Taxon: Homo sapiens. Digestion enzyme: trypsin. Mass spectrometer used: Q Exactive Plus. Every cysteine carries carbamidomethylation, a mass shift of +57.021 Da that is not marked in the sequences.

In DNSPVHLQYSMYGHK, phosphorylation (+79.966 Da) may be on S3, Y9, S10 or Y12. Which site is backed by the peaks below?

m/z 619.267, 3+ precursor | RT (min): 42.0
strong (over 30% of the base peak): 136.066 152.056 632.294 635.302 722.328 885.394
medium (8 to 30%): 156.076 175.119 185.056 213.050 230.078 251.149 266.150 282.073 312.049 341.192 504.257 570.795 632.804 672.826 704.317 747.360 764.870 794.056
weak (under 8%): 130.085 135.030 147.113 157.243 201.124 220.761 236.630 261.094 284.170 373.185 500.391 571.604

The peptide is DNS[Phospho]PVHLQYSMYGHK, with the modification on S3. Ion(s) y10++ at 632.294 and y7+ at 885.394: match for S3, no match for Y9. y10++ at 632.294, y6+ at 722.328 and y7+ at 885.394: consistent with S3, not with S10. Putting the modification on S3 matches y5+ at 635.302, y6+ at 722.328 and y7+ at 885.394; putting it on Y12 does not.

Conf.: 99%
Assigned peaks: 147.113 [y1+]; 284.170 [y2+]; 341.192 [y3+]; 504.257 [y4+]; 635.302 [y5+]; 722.328 [y6+]; 885.394 [y7+]; 632.294 [y10++]; 230.078 [b2+]; 130.085 [y1-NH3+]; 704.317 [y6-H2O+]; 672.826 [y11-H2O++]; 764.870 [y13-H3PO4++]; 213.050 [b2-NH3+]; 373.185 [b7-H3PO4++]; 251.149 [int. HL]